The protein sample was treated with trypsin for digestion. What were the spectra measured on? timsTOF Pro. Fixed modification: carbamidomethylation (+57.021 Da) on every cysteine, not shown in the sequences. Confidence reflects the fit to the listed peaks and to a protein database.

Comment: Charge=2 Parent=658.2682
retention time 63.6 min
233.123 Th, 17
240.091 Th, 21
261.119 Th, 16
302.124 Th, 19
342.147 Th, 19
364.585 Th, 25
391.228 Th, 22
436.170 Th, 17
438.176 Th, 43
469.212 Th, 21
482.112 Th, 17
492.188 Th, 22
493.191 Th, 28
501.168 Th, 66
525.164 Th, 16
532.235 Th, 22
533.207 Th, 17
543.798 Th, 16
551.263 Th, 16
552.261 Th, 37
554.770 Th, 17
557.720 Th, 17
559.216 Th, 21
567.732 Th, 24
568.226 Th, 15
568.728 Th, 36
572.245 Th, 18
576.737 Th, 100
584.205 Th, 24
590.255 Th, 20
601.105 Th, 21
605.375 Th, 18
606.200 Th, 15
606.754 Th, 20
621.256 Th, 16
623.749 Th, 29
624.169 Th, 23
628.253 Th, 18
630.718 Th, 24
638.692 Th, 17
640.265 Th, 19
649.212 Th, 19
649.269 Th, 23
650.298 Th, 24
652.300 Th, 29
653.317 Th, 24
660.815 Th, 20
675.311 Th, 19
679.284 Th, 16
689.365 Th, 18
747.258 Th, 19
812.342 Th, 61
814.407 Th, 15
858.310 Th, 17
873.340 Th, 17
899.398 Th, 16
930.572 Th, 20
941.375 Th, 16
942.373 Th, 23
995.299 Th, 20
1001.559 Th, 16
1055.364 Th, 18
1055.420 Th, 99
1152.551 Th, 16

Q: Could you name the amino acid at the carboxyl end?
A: Lysine, written K.

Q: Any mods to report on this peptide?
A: Nope.

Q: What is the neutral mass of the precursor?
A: (m/z − 1.00728) × 2 = 1314.522 Da.

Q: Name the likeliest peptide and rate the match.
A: YPNECTLCMK (99%)

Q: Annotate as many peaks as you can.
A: 233.123 = a_2, 261.119 = b_2, 438.176 = y_3, 501.168 = int(PNEC), 551.263 = y_4, 567.732 = y_9-18^2+, 568.226 = y_9-17^2+, 576.737 = y_9^2+, 649.269 = precursor-18^2+, 652.300 = y_5, 747.258 = b_6-18, 812.342 = y_6, 941.375 = y_7, 1055.420 = y_8

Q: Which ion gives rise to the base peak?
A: At m/z 576.737: y_9^2+, corresponding to the last 9 residues (PNECTLCMK), charge 2+.

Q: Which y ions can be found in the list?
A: y3, y4, y5, y6, y7, y8 and y9.